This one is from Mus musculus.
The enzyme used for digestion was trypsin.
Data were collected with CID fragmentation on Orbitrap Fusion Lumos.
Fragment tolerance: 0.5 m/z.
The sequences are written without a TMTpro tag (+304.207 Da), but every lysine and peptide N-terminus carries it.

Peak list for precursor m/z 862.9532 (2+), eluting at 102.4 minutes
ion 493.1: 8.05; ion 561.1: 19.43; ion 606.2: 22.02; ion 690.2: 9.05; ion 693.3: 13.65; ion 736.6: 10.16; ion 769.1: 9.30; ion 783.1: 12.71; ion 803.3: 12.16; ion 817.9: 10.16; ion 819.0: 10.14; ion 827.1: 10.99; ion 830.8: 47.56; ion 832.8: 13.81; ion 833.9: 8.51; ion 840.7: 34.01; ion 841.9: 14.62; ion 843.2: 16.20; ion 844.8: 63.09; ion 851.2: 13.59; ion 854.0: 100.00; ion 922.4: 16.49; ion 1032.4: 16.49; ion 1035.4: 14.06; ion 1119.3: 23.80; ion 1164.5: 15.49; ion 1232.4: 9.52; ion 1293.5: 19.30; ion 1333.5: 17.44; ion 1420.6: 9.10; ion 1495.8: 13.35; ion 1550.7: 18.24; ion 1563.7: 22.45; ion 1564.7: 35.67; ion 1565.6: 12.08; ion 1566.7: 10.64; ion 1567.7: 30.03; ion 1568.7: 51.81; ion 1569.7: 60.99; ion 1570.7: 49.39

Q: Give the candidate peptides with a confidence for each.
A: STLSTQLEEQER (99%)

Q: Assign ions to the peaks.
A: 493.1 b(2); 561.1 y(4); 606.2 b(3); 690.2 y(5); 693.3 b(4); 803.3 y(6); 854.0 parent-H2O 2+; 922.4 b(6); 1032.4 y(8); 1035.4 b(7); 1119.3 y(9); 1164.5 b(8); 1232.4 y(10); 1293.5 b(9); 1333.5 y(11); 1550.7 b(11)